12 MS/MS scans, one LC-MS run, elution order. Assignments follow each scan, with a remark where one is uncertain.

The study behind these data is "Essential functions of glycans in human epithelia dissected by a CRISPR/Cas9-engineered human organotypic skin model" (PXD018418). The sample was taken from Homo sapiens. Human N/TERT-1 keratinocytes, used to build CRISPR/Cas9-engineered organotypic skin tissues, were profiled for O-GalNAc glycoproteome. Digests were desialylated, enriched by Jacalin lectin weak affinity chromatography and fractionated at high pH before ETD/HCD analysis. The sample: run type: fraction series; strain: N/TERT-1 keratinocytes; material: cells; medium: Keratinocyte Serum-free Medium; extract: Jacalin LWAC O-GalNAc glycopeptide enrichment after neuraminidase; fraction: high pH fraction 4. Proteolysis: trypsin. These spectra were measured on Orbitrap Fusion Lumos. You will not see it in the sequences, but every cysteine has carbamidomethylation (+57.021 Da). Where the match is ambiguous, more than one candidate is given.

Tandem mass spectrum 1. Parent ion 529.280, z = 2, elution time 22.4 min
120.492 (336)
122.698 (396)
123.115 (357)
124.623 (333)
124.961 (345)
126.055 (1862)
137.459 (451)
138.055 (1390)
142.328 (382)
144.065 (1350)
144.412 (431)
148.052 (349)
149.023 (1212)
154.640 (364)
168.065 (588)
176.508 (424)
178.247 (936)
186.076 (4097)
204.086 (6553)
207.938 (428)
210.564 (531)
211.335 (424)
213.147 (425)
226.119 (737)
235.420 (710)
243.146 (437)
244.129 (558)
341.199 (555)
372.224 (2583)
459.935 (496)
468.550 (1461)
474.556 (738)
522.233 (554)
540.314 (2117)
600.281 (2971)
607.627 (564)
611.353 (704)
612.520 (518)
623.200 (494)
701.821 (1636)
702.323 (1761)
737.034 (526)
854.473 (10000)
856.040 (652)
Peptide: unknown

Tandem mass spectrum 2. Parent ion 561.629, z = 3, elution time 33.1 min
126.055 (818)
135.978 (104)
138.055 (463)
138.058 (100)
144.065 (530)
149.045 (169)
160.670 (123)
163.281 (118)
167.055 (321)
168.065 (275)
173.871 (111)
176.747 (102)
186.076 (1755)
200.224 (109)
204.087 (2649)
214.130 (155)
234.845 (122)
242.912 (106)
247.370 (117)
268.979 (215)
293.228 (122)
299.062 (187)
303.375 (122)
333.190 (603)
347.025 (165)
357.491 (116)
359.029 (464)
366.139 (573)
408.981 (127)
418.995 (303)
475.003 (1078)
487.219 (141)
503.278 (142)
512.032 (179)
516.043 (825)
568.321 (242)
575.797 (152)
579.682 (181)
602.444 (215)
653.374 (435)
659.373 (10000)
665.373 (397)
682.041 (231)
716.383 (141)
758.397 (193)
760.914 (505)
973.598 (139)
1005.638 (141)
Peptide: none found

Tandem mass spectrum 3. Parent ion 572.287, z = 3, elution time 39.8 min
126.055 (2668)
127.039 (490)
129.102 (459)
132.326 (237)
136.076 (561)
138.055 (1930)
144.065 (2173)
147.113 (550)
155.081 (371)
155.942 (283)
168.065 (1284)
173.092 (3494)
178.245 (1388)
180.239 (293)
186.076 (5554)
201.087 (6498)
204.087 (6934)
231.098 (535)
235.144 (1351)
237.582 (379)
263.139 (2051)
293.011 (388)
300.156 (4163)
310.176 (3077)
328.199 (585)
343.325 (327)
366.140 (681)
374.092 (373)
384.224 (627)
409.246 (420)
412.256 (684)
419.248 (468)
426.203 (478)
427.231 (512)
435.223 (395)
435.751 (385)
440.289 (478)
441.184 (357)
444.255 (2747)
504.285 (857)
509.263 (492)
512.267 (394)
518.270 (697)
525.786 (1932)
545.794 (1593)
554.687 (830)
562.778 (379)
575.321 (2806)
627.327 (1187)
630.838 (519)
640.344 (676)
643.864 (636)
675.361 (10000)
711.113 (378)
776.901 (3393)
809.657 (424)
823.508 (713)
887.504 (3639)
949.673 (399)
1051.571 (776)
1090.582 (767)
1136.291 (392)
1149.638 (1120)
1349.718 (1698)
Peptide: AEVYPS(O-HexNAc1Hex1)AKPM(ox)IK
Certainty: 90%
Explained peaks: {"y1-H2O+": 129.10, "immonium Y": 136.08, "HexNAc fragment": 138.06, "HexNAc fragment": 144.07, "y1+": 147.11, "HexNAc-2H2O": 168.07, "a2+": 173.09, "HexNAc-H2O": 186.08, "b2+": 201.09, "HexNAc": 204.09, "internal VY-CO": 235.14, "internal VY": 263.14, "b3+": 300.16, "HexHexNAc": 366.14, "internal PSAK": 384.22, "y8-CH4SO++": 412.26, "y4-CH4SO+": 440.29, "y8++": 444.26, "y4+": 504.29, "Y1+++": 518.27, "y9++": 525.79, "y10++": 575.32, "y11-H2O++": 630.84, "Y0++": 675.36, "Y1++": 776.90, "y8-CH4SO+": 823.51, "y8+": 887.50, "y10+": 1149.64, "Y0+": 1349.72}

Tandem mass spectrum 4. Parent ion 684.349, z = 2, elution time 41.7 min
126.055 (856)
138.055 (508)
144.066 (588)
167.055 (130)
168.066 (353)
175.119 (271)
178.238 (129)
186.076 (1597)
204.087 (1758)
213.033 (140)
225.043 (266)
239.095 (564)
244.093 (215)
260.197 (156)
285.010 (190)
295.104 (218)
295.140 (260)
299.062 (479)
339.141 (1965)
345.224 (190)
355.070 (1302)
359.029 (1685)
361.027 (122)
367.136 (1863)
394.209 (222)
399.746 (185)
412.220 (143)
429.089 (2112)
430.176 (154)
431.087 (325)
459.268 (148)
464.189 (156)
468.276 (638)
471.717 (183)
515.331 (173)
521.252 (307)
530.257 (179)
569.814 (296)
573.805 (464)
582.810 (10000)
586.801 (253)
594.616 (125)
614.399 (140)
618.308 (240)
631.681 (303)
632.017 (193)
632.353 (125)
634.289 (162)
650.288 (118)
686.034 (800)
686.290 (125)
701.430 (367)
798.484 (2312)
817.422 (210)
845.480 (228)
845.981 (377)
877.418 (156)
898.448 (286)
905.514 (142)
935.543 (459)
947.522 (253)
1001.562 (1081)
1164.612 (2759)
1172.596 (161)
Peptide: GGDHPS(O-HexNAc1)VAVGIR
Certainty: 90%
Explained peaks: {"HexNAc fragment": 138.06, "HexNAc fragment": 144.07, "HexNAc-2H2O": 168.07, "y1+": 175.12, "HexNAc-H2O": 186.08, "HexNAc": 204.09, "a4+": 339.14, "y3+": 345.22, "b4+": 367.14, "y8++": 399.75, "y9-H2O++": 459.27, "b5+": 464.19, "y9++": 468.28, "y5+": 515.33, "Y0++": 582.81, "y6+": 614.40, "b7+": 650.29, "y7+": 701.43, "y8+": 798.48, "b10+": 877.42, "y9+": 935.54, "Y0+": 1164.61}

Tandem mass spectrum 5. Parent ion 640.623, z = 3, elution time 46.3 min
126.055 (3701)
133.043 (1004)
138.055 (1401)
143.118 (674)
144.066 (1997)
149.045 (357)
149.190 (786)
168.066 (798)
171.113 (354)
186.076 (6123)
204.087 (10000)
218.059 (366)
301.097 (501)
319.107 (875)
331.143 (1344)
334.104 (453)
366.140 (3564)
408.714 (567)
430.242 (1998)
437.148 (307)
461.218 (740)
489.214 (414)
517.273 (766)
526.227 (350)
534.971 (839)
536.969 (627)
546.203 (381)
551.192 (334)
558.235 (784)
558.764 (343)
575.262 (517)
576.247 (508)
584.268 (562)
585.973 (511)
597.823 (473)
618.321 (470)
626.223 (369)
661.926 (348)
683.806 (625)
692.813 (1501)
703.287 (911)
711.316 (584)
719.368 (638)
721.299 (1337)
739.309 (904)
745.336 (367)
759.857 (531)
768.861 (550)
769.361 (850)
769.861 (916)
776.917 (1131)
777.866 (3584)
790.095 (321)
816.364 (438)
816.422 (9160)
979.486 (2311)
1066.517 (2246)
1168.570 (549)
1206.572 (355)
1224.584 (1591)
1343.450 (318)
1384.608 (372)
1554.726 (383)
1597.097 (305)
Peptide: GICGTSYPTTSPGTR with O-linked sugar of composition HexNAc1Hex1 (+365.132 Da); the site is not settled
Certainty: 90%
Explained peaks: {"immonium C(cam)": 133.04, "HexNAc fragment": 138.06, "a2+": 143.12, "HexNAc fragment": 144.07, "HexNAc-2H2O": 168.07, "b2+": 171.11, "HexNAc-H2O": 186.08, "HexNAc": 204.09, "internal CG": 218.06, "internal CGT-H2O": 301.10, "internal CGT": 319.11, "b3+": 331.14, "HexHexNAc": 366.14, "y8++": 408.71, "y4+": 430.24, "a5+": 461.22, "b5+": 489.21, "y5+": 517.27, "b6-H2O+": 558.24, "b6+": 576.25, "y6+": 618.32, "y13-H2O++": 683.81, "y13++": 692.81, "a7+": 711.32, "y7+": 719.37, "b7-H2O+": 721.30, "b7+": 739.31, "Y0++": 777.87, "y8+": 816.42, "y9+": 979.49, "y10+": 1066.52, "y12-H2O+": 1206.57, "y12+": 1224.58, "y13+": 1384.61, "Y0+": 1554.73}

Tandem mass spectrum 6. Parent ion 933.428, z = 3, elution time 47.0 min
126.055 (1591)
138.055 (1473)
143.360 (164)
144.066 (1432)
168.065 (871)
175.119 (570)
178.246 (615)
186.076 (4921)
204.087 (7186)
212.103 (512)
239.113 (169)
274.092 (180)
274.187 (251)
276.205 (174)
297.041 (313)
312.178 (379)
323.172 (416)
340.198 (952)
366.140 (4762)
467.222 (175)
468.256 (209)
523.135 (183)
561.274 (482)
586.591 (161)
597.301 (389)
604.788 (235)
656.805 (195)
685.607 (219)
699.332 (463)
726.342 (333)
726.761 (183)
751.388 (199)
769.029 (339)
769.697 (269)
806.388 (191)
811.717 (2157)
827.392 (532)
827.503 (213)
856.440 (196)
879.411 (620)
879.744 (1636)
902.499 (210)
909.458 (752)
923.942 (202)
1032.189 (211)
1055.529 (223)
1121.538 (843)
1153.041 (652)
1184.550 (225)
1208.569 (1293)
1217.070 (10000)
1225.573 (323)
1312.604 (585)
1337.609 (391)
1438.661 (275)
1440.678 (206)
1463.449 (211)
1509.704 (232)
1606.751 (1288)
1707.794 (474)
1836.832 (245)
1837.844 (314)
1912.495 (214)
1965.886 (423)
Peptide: GAPNKEETPATESPDTGLYYHR and O-linked sugar of composition HexNAc1Hex1 (+365.132 Da), position not fixed by the fragments
Certainty: 90%
Explained peaks: {"HexNAc fragment": 138.06, "HexNAc fragment": 144.07, "HexNAc-2H2O": 168.07, "y1+": 175.12, "HexNAc-H2O": 186.08, "HexNAc": 204.09, "internal PN": 212.10, "y2+": 312.18, "internal PNK": 340.20, "HexHexNAc": 366.14, "b5+": 468.26, "y9++": 561.27, "b6+": 597.30, "y10++": 604.79, "b13++": 656.81, "internal PNKEET": 699.33, "b7+": 726.34, "y5+": 751.39, "y20+++": 769.03, "Y0+++": 811.72, "b8+": 827.39, "Y1+++": 879.41, "Y1+++ 13C": 879.74, "y7+": 909.46, "y9+": 1121.54, "y20++": 1153.04, "y10+": 1208.57, "Y0++": 1217.07, "b12+": 1225.57, "b13+": 1312.60, "y11+": 1337.61, "y12+": 1438.66, "y13+": 1509.70, "y14+": 1606.75, "y15+": 1707.79, "y16+": 1836.83, "y16+ 13C": 1837.84, "y17+": 1965.89}

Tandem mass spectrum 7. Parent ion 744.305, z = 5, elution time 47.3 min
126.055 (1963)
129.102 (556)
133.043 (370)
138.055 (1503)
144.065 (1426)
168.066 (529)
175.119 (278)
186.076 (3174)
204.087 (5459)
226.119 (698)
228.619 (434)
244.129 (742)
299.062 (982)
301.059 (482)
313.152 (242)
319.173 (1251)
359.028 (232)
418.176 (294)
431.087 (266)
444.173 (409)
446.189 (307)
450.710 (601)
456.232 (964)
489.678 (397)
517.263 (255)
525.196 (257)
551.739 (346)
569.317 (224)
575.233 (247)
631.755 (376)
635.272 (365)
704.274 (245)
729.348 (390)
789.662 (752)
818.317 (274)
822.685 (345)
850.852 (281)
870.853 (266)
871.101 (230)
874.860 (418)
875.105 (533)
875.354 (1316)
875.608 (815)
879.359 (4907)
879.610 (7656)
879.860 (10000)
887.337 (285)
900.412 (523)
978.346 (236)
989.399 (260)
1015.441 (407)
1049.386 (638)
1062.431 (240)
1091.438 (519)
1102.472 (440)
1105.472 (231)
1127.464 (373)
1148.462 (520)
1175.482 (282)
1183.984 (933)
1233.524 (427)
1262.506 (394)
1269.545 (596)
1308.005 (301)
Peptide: DKSDEENCAVATCRPDEFQCSDGNCIHGSR with O-linked sugar of composition HexNAc1 (+203.079 Da) (unlocalised)
Certainty: 90%
Explained peaks: {"immonium C(cam)": 133.04, "HexNAc fragment": 138.06, "HexNAc fragment": 144.07, "HexNAc-2H2O": 168.07, "y1+": 175.12, "HexNAc-H2O": 186.08, "HexNAc": 204.09, "b2-H2O+": 226.12, "y4++": 228.62, "b2+": 244.13, "b3-H2O+": 313.15, "y3+": 319.17, "b4+": 446.19, "y8++": 450.71, "y4+": 456.23, "b8++": 489.68, "b9++": 525.20, "y10++": 551.74, "y5+": 569.32, "b5+": 575.23, "y11++": 631.76, "b6+": 704.27, "y6+": 729.35, "y20+++": 789.66, "b7+": 818.32, "y21+++": 822.69, "Y0++++": 879.36, "Y0++++ 13C": 879.61, "Y0++++ 13C2": 879.86, "y8+": 900.41, "b8+": 978.35, "b17++": 989.40, "y9+": 1015.44, "b9+": 1049.39, "y10+": 1102.47, "b10+": 1148.46, "y20-NH3++": 1175.48, "y20++": 1183.98, "y21++": 1233.52, "y11+": 1262.51, "b22++": 1308.01}

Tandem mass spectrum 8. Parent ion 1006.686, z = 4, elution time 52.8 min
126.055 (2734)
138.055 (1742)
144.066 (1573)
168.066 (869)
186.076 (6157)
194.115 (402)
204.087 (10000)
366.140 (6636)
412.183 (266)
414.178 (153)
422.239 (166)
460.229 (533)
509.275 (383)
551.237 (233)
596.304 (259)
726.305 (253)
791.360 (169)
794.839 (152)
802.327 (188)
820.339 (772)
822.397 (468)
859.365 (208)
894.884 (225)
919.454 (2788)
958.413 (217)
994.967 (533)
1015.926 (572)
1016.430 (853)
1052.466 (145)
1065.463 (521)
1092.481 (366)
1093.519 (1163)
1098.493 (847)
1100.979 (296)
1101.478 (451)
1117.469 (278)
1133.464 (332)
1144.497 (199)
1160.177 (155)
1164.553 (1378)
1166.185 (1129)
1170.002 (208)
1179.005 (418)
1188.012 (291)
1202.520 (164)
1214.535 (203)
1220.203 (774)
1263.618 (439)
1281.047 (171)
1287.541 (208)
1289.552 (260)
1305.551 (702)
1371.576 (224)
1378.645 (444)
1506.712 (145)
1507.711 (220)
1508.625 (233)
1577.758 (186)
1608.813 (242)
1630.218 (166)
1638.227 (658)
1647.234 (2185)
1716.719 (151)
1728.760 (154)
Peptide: EFHHGPDPTDTAPGEQAQDVASSPPESSFQK with O-linked sugar of composition HexNAc2Hex2 (+730.264 Da); the site is not settled
Certainty: 90%
Explained peaks: {"HexNAc fragment": 138.06, "HexNAc fragment": 144.07, "HexNAc-2H2O": 168.07, "HexNAc-H2O": 186.08, "HexNAc": 204.09, "HexHexNAc": 366.14, "internal PGEQ": 412.18, "b3+": 414.18, "y3+": 422.24, "y8++": 460.23, "y4+": 509.28, "b4+": 551.24, "y5+": 596.30, "b15++": 794.84, "b7-H2O+": 802.33, "b7+": 820.34, "y7+": 822.40, "y8+": 919.45, "b18++": 958.41, "y19++": 994.97, "b19++": 1015.93, "b19++ 13C": 1016.43, "b20++": 1065.46, "y10+": 1093.52, "Y0+++": 1098.49, "b21++": 1100.98, "b21++ 13C": 1101.48, "b10+": 1133.46, "b22++": 1144.50, "y11+": 1164.55, "Y1+++": 1166.19, "b23-H2O++": 1179.01, "b23++": 1188.01, "y12+": 1263.62, "b12-H2O+": 1287.54, "b12+": 1305.55, "y13+": 1378.65, "y14+": 1506.71, "y14+ 13C": 1507.71, "y15+": 1577.76, "Y0++": 1647.23, "b16+": 1716.72}

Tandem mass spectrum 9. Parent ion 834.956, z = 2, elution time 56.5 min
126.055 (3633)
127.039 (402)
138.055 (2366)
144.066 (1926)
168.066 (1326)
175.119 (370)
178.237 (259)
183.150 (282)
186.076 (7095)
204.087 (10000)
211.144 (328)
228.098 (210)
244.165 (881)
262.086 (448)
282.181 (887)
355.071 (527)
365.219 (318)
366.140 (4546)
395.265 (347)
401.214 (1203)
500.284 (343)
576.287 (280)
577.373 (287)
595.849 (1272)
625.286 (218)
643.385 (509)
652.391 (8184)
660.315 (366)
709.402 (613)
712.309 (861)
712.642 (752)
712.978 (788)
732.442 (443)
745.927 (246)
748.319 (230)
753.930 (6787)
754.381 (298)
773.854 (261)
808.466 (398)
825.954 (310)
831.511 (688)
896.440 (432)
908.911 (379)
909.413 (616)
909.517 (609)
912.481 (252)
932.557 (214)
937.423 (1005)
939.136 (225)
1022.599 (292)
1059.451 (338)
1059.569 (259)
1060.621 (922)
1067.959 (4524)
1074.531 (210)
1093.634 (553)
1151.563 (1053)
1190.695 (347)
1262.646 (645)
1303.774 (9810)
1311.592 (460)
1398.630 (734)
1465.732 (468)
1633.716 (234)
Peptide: LPALTVHVTQPK, carrying O-linked sugar of composition HexNAc1Hex1 (+365.132 Da) at an undetermined site
Certainty: 90%
Explained peaks: {"HexNAc fragment": 138.06, "HexNAc fragment": 144.07, "HexNAc-2H2O": 168.07, "a2+": 183.15, "HexNAc-H2O": 186.08, "HexNAc": 204.09, "b2+": 211.14, "y2+": 244.17, "b3+": 282.18, "HexHexNAc": 366.14, "b4+": 395.27, "b6-H2O+": 577.37, "y11++": 595.85, "Y0++": 652.39, "y6+": 709.40, "b7+": 732.44, "Y1++": 753.93, "y7+": 808.47, "b8+": 831.51, "y8+": 909.52, "b9+": 932.56, "y9+": 1022.60, "b10+": 1060.62, "y10+": 1093.63, "y11+": 1190.70, "Y0+": 1303.77}

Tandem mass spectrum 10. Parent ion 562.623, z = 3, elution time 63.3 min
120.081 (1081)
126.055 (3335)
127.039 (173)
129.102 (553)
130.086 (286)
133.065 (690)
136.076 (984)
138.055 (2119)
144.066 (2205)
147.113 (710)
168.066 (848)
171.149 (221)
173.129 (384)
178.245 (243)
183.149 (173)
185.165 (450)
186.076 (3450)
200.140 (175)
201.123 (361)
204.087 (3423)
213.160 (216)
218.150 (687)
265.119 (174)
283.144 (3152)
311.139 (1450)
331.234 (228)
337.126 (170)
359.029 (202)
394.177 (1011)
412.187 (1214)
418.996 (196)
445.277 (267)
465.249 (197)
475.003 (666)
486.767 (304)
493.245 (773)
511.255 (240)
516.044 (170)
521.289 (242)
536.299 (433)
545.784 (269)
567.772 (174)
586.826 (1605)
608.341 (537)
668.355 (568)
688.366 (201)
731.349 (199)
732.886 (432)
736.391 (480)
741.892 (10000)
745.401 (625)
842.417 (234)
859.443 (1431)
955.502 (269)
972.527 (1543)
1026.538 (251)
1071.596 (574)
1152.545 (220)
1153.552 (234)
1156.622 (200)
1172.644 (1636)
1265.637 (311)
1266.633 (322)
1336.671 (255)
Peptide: FYT(O-HexNAc1)VINHYNLAK
Certainty: 90%
Explained peaks: {"immonium F": 120.08, "y1-H2O+": 129.10, "y1-NH3+": 130.09, "immonium Y": 136.08, "HexNAc fragment": 138.06, "HexNAc fragment": 144.07, "y1+": 147.11, "HexNAc-2H2O": 168.07, "internal VI-CO": 185.17, "HexNAc-H2O": 186.08, "y2-H2O+": 200.14, "y2-NH3+": 201.12, "HexNAc": 204.09, "internal VI": 213.16, "y2+": 218.15, "internal YT": 265.12, "a2+": 283.14, "b2+": 311.14, "y3+": 331.23, "b3-H2O+": 394.18, "b3+": 412.19, "y4+": 445.28, "y8++": 486.77, "b4-H2O+": 493.25, "b4+": 511.26, "y9++": 536.30, "b9-H2O++": 567.77, "y10++": 586.83, "y5+": 608.34, "y11++": 668.36, "Y0++": 741.89, "y6+": 745.40, "y7-NH3+": 842.42, "y7+": 859.44, "y8-NH3+": 955.50, "y8+": 972.53, "y9+": 1071.60, "b9+": 1152.55, "b9+ 13C": 1153.55, "y10+": 1172.64, "b10+": 1265.64, "b10+ 13C": 1266.63, "b11+": 1336.67}

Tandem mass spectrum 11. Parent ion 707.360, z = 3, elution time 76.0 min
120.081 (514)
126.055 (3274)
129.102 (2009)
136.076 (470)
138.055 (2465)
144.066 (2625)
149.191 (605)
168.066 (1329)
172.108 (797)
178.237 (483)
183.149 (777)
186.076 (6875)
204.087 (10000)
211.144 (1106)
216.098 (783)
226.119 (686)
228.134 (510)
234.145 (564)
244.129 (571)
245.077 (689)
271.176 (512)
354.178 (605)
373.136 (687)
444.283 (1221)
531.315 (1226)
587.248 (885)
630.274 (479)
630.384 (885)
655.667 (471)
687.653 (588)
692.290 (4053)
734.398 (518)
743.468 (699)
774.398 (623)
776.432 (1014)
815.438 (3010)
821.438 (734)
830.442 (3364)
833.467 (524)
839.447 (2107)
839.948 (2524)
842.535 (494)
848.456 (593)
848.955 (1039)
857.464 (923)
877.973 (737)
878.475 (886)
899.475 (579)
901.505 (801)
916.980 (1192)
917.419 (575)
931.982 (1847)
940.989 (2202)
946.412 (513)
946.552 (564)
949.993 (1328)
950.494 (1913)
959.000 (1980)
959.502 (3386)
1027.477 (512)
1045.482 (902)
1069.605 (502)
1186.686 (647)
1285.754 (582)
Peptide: HEVTGWVLVSPLSK and O-linked sugar of composition HexNAc2Hex1 (+568.212 Da), position not fixed by the fragments
Certainty: 90%
Explained peaks: {"y1-H2O+": 129.10, "HexNAc fragment": 138.06, "HexNAc fragment": 144.07, "HexNAc-2H2O": 168.07, "HexNAc-H2O": 186.08, "HexNAc": 204.09, "y2+": 234.15, "y4+": 444.28, "y5+": 531.32, "y6+": 630.38, "y7+": 743.47, "Y0++": 776.43, "y8+": 842.54, "Y1++": 877.97, "Y1++ 13C": 878.48, "y11+": 1186.69, "y12+": 1285.75}

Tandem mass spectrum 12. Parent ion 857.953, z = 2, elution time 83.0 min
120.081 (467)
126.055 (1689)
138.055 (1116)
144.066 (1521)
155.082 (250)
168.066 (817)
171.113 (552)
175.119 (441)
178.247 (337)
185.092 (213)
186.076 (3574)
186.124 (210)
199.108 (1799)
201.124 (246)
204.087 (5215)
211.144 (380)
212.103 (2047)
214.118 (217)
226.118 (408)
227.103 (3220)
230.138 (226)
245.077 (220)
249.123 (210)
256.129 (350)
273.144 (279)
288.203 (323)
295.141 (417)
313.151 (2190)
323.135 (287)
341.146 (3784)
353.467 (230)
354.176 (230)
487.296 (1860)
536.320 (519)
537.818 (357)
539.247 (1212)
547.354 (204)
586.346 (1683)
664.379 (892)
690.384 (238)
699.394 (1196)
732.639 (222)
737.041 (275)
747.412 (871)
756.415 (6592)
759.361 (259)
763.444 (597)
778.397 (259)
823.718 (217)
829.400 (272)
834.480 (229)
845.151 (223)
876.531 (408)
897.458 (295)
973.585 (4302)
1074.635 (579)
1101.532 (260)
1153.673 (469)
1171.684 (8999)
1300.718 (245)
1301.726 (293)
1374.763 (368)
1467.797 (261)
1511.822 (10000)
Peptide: GGPEPTPLVQTFLR with O-linked sugar of composition HexNAc1 (+203.079 Da); the site is not settled
Certainty: 90%
Explained peaks: {"immonium F": 120.08, "HexNAc fragment": 138.06, "HexNAc fragment": 144.07, "internal GP": 155.08, "HexNAc-2H2O": 168.07, "internal PT-CO": 171.11, "y1+": 175.12, "HexNAc-H2O": 186.08, "internal PT": 199.11, "HexNAc": 204.09, "internal PL": 211.14, "b3+": 212.10, "internal PE": 227.10, "internal TF": 249.12, "y2+": 288.20, "a4+": 313.15, "b4-H2O+": 323.14, "b4+": 341.15, "y8++": 487.30, "y4+": 536.32, "y9++": 537.82, "b6+": 539.25, "y10++": 586.35, "y5+": 664.38, "y12-H2O++": 690.38, "y12++": 699.39, "Y0++": 756.42, "y6+": 763.44, "y7+": 876.53, "y8+": 973.59, "y9+": 1074.64, "y10-H2O+": 1153.67, "y10+": 1171.68, "y11+": 1300.72, "y11+ 13C": 1301.73, "Y0+": 1511.82}